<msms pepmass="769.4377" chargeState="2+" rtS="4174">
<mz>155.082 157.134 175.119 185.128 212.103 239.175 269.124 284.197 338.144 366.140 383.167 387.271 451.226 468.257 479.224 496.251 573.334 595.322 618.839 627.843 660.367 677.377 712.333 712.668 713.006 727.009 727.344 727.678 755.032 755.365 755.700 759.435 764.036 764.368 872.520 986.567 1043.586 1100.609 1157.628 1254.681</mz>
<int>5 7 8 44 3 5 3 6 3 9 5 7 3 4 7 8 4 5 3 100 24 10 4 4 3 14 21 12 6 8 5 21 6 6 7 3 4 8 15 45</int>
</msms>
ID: IAVPGGGNLVSADLVR - 99%
Modifications: none
Backbone bonds with an ion: 12 of 15
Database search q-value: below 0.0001
Measured neutral mass: 1536.861 Da
What each peak is: {"y(1)": 175.119, "y(3)": 387.271, "y(5)": 573.334, "y(6)": 660.367, "y(7)": 759.435, "y(8)": 872.520, "y(9)": 986.567, "y(10)": 1043.586, "y(11)": 1100.609, "y(12)": 1157.628, "y(13)": 1254.681, "y(13)++": 627.843, "y(14)++": 677.377, "b(2)": 185.128, "b(3)": 284.197, "y(13)-H2O++": 618.839, "a(2)": 157.134, "internal PG": 155.082, "internal PGG": 212.103, "internal PGGG": 269.124, "internal PGGGN": 383.167, "internal PGGGNL": 496.251}

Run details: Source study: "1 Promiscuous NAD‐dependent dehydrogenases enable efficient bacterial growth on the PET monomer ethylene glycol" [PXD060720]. Sample from Paracoccus denitrificans SD1. Digested with trypsin. Instrument used: Orbitrap Exploris 480. Fragmentation used: HCD.